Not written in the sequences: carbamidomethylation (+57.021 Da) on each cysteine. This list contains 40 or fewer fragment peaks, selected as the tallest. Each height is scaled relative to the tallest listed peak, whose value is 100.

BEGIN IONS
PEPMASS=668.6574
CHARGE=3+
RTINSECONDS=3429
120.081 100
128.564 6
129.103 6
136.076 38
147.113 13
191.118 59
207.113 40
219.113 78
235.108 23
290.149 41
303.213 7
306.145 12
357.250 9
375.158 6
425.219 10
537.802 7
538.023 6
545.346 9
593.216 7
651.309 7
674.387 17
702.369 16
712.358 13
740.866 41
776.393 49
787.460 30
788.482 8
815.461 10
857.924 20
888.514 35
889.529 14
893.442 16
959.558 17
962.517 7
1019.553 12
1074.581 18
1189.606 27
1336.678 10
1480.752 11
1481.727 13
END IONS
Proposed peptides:
1. FAAYAGSFDDATIEEIRK | 0.99
Formula: C90H134N22O30 | Calculated mass: 2002.9636 Da | Intensity explained: 85% | Bonds covered: 15 of 17 | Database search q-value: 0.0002 | Protein: Alkaline protease 1 (alp1, P12547) | Location: 88-105 | Species: Aspergillus oryzae | Residues whose order the peaks leave open: F1-A2, E15-I16
Fragment annotation:
120.081 imm(F)
129.103 y1-H2O
136.076 imm(Y)
147.113 y1
191.118 a2
207.113 internal AY-CO
219.113 b2
235.108 internal AY
290.149 b3
303.213 y2
306.145 internal AAY
537.802 y9²⁺
545.346 y4
674.387 y5
712.358 y12²⁺
740.866 y13²⁺
776.393 y14²⁺
787.460 y6
857.924 y15²⁺
888.514 y7
893.442 y16²⁺
959.558 y8
1074.581 y9
1189.606 y10
1336.678 y11
1480.752 y13

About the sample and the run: Organisms in this study: Lathyrus oleraceus and Aspergillus oryzae RIB40. Experimental condition: material: aqueous extract of colonized pea; time: 7 days; medium: whole yellow pea (solid-state fermentation). Digestion was done with trypsin. For these measurements the instrument was Orbitrap Exploris 480.